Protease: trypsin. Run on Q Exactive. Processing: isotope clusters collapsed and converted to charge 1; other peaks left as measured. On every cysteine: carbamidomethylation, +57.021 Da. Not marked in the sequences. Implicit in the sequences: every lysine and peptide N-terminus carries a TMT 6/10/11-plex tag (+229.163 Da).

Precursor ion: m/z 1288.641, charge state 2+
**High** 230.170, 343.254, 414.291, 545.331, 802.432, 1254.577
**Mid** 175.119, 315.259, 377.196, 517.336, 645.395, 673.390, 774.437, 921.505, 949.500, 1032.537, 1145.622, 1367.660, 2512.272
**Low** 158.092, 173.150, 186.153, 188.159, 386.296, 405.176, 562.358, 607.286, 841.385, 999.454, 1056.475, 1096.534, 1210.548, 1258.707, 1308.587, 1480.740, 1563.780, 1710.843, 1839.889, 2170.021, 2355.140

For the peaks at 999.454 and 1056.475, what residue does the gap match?
Gap of 57.021 observed, consistent with residue mass 57.021 for glycine (G).

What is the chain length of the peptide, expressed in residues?
21 residues.

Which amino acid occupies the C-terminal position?
Arginine, symbol R.

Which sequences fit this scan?
1) LAMQEFM[+15.9949]ILPTGASSFTEAMR (99%)

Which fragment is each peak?
230.170 = tag ion, 414.291 = b_2, 343.254 = b_1, 802.432 = b_5, 1254.577 = y_12, 545.331 = b_3, 673.390 = b_4, 1032.537 = b_7-CH4SO, 949.500 = b_6, 315.259 = a_1, 921.505 = a_6, 1145.622 = b_8-CH4SO, 175.119 = y_1, 1367.660 = y_13, 774.437 = a_5, 517.336 = a_3, 377.196 = y_3, 645.395 = a_4, 1096.534 = b_7, 386.296 = a_2, 1258.707 = b_9-CH4SO, 1056.475 = y_10, 1480.740 = y_14, 1710.843 = y_16-CH4SO, 841.385 = y_7, 1839.889 = y_17-CH4SO, 999.454 = y_9, 2170.021 = y_20-CH4SO, 1563.780 = y_15-CH4SO, 158.092 = y_1-NH3, 405.176 = int(QEF), 607.286 = y_5

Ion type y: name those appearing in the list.
y1, y3, y5, y7, y9, y10, y12, y13 and y14.

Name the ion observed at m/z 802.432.
You are looking at b_5 at m/z 802.432, which corresponds to the first 5 residues (LAMQE), charge 1+.

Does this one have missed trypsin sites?
There are none.